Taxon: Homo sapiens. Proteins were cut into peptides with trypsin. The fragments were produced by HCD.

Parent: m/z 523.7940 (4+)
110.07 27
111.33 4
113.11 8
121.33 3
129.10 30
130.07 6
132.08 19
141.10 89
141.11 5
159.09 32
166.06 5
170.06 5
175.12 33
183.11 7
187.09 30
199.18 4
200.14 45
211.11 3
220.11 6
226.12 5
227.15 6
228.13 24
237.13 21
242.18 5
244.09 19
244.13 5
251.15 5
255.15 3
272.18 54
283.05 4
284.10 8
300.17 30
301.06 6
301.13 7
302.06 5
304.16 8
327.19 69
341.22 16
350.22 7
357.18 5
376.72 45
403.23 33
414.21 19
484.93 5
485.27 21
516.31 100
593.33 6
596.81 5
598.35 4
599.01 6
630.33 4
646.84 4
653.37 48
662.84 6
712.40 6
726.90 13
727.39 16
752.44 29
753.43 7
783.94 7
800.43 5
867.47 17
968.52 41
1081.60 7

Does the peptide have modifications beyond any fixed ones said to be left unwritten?
No, there is none to report.

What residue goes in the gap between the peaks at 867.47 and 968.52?
It works out to 101.05, which fits threonine (T) (residue mass 101.05).

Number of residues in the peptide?
17 amino acid residues.

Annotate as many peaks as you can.
Imm-H 110.07, Imm-W 159.09, y1 175.12, NL-CO internal 200.14, NL internal 228.13, VH internal 237.13, IK internal 242.18, DQ internal 244.09, KD internal 244.13, HL internal 251.15, a2 272.18, b2 300.17, WN internal 301.13, y2 304.16, y5²⁺ 327.19, NLI internal 341.22, VHL internal 350.22, DQI internal 357.18, y6²⁺ 376.72, y3 403.23, b3 414.21, y12³⁺ 484.93, y4 516.31, y10-NH3²⁺ 596.81, y5 653.37, y11²⁺ 662.84, y12²⁺ 726.90, y12²⁺+i 727.39, y6 752.44, y7 867.47, y8 968.52, y9 1081.60

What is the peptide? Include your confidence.
LWNLIKDQITDVHLVER (confidence 99%)

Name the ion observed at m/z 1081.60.
At m/z 1081.60 the ion is y9, which denotes the last 9 residues (ITDVHLVER), charge 1+.

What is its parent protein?
Ubl carboxyl-terminal hydrolase 18 (USP18, Q9UMW8), residues 147 to 163.